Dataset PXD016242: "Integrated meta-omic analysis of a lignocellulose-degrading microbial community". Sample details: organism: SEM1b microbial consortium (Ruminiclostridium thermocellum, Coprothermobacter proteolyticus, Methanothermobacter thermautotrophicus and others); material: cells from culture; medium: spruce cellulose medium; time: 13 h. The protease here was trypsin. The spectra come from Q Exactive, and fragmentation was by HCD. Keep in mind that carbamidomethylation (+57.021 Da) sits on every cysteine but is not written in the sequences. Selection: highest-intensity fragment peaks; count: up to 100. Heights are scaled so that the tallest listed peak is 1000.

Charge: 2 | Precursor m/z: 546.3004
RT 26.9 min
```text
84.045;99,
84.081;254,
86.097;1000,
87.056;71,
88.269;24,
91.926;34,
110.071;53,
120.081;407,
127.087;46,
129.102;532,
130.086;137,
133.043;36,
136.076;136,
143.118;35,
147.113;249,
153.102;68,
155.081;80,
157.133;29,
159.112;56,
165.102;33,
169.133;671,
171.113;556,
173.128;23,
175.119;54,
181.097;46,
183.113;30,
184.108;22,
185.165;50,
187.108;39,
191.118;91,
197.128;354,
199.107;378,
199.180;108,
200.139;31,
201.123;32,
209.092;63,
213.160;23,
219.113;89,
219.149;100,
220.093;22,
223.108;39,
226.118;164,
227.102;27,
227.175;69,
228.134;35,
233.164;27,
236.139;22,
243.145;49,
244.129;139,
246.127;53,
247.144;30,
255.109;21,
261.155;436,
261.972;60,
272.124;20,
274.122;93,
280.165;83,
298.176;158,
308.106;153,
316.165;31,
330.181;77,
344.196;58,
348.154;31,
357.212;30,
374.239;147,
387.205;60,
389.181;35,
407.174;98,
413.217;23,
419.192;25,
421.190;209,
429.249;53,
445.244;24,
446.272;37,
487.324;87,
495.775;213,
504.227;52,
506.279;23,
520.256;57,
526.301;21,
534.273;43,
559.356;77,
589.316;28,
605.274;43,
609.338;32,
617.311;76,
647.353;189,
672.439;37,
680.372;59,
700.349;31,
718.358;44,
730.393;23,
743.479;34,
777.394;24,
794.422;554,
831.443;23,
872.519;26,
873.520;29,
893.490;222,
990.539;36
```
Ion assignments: 147.113: y_1+ +K, 261.155: y_2+ +N, 374.239: y_3+ +I, 487.324: y_4+ +L, 647.353: y_5+ +C, 794.422: y_6+ +F, 893.490: y_7+ +V, 990.539: y_8+ +P, 495.775: y_8++, 199.107: b_2+ +TP, 298.176: b_3+ +V, 445.244: b_4+ +F, 605.274: b_5+ +C, 718.358: b_6+ +L, 831.443: b_7+ +I, 129.102: y_1-H2O+, 130.086: y_1-NH3+, 243.145: y_2-H2O+, 244.129: y_2-NH3+, 357.212: y_3-NH3+, 777.394: y_6-NH3+, 181.097: b_2-H2O+, 280.165: b_3-H2O+, 700.349: b_6-H2O+, 171.113: a_2+, 169.133: int. PV-CO, 197.128: int. PV, 199.180: int. LI-CO, 200.139: int. IN-CO, 219.149: int. VF-CO, 227.175: int. LI, 228.134: int. IN, 246.127: int. CL-CO, 247.144: int. VF, 274.122: int. CL, 308.106: int. FC, 344.196: int. PVF, 387.205: int. CLI, 407.174: int. VFC, 421.190: int. FCL, 504.227: int. PVFC, 520.256: int. VFCL, 534.273: int. FCLI, 617.311: int. PVFCL, 730.393: int. PVFCLI, 84.081: Imm-K-NH3, 86.097: Imm-L/I, 87.056: Imm-N, 120.081: Imm-F, 133.043: Imm-C(cam)
Best hit: TPVFCLINK
Reliability: 99%
Next best: none found
Molecular formula: C50H82N12O13S
Bond coverage: 8 of 8
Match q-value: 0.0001
Observed mass: 1090.586 Da